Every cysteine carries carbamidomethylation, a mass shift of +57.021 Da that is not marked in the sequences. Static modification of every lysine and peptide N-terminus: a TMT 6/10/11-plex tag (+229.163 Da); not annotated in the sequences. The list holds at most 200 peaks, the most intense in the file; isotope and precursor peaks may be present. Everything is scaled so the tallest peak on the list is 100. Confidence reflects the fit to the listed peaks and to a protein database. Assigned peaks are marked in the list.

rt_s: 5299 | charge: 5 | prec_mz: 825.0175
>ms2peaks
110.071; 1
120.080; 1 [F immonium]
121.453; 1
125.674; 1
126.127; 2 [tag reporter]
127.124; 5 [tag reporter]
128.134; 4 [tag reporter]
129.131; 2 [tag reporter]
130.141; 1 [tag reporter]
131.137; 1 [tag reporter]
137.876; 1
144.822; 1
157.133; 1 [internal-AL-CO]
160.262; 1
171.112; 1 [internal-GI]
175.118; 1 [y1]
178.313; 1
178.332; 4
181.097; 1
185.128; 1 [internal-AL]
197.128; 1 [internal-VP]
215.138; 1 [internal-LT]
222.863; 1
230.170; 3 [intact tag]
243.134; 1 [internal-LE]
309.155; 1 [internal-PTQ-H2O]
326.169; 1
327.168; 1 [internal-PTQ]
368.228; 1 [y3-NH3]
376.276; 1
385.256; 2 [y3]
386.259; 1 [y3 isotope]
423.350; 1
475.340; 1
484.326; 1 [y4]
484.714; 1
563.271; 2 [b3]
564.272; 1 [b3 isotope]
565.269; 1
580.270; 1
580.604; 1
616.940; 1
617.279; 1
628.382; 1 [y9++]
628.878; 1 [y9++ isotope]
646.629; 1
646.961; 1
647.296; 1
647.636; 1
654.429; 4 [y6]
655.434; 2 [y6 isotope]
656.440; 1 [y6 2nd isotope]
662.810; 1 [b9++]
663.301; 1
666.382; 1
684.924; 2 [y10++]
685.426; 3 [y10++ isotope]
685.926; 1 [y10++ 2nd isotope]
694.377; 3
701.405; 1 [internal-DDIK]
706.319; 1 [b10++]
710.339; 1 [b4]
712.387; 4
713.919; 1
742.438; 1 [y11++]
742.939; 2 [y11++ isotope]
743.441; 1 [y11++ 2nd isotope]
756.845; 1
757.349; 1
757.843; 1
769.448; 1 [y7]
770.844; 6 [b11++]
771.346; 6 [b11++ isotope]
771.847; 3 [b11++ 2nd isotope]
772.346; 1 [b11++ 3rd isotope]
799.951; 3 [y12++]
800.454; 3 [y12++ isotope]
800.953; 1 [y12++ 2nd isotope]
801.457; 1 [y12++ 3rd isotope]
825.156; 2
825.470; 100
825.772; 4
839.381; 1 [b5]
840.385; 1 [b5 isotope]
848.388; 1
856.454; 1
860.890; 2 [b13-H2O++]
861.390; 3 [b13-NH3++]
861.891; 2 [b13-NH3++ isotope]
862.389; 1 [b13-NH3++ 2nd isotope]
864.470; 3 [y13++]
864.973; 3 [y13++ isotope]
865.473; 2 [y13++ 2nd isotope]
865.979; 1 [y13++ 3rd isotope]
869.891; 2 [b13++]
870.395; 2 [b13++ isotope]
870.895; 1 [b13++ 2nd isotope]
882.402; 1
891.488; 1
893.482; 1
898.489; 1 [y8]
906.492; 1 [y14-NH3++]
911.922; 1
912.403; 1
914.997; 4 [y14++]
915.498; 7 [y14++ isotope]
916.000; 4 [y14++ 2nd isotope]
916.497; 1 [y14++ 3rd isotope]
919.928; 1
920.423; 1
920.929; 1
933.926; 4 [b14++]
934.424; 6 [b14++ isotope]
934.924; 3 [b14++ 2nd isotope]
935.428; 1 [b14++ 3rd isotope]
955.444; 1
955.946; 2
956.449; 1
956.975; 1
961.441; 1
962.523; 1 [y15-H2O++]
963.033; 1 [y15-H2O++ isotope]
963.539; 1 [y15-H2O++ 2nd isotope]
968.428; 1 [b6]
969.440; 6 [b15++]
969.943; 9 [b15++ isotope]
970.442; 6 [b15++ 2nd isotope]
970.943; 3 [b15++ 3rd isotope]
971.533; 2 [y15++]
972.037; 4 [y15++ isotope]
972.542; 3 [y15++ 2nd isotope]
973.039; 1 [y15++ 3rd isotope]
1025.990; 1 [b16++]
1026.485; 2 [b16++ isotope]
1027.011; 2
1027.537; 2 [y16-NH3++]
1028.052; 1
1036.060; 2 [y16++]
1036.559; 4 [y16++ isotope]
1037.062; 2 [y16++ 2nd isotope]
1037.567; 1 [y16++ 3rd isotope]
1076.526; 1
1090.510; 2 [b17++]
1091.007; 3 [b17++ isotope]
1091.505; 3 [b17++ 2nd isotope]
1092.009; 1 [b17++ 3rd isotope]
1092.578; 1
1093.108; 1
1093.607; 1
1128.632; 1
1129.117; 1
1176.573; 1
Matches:
#1 SMDFEEAERSEPTQALELTEDDIKEDGIVPLR | 99%
Mods: only the fixed ones
Molecular formula: C171[13C]8H288N42[15N]2O64S
Precursor mass error: -1.3 ppm
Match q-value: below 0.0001
Species: Homo sapiens

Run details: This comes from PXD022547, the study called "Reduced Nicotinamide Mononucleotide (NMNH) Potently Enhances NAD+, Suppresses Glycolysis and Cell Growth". Sample from Homo sapiens. Digest: trypsin. Acquired on Orbitrap Fusion Lumos with HCD.